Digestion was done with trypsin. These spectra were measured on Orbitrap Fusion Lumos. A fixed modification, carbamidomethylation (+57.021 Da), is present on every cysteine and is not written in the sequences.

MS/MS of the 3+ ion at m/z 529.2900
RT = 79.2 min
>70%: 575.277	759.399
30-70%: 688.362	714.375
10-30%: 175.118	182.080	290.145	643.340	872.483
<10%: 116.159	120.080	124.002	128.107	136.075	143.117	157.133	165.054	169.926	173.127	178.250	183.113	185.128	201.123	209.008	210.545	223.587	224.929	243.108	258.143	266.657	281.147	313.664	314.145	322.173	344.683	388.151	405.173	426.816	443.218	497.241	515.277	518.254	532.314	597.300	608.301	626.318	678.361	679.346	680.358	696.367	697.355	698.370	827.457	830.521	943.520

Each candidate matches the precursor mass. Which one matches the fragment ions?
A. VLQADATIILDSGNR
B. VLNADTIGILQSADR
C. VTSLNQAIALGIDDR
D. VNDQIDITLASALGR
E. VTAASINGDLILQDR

Candidate C. Matched b and y ions by option: 1 for A, 2 for B, 15 for C, 1 for D and 5 for E.

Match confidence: 0.99
Matched peaks: 175.118 is y1+ | 290.145 is y2+ | 405.173 is y3+ | 518.254 is y4+ | 575.277 is y5+ | 688.362 is y6+ | 344.683 is y6++ | 759.399 is y7+ | 872.483 is y8+ | 943.520 is y9+ | 201.123 is b2+ | 515.277 is b5+ | 643.340 is b6+ | 714.375 is b7+ | 827.457 is b8+ | 388.151 is y3-NH3+ | 183.113 is b2-H2O+ | 626.318 is b6-NH3+ | 696.367 is b7-H2O+ | 697.355 is b7-NH3+ | 173.127 is a2+ | 157.133 is internal AI-CO | 185.128 is internal AI | 243.108 is internal NQ | 314.145 is internal NQA